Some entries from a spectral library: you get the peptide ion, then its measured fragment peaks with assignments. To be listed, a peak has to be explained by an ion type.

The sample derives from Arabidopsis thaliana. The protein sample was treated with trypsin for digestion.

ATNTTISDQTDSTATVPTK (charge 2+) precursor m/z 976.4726
147.112 6 y1
155.080 3 b2-18
171.112 3 int PT-28
173.091 3 b2
198.087 5 int TN-18
199.107 3 int PT
216.096 9 int TN
248.159 8 y2
269.122 4 b3-18
287.134 3 b3
299.133 10 int TNT-18
317.144 2 int TNT
327.202 4 y3-18
345.211 75 y3
370.171 7 b4-18
388.180 6 b4
444.279 9 y4
471.216 24 b5-18
489.227 5 b5
545.326 8 y5
584.300 14 b6-18
602.310 2 b6
616.363 7 y6
717.410 3 y7
786.365 4 b8-18
804.440 4 y8
919.475 6 y9
1020.516 15 y10
1148.566 12 y11
1263.599 22 y12
1332.613 7 y13-18
1350.630 100 y13
1445.701 2 y14-18
1463.713 37 y14
1564.760 18 y15
1665.804 3 y16
Probability: 0.99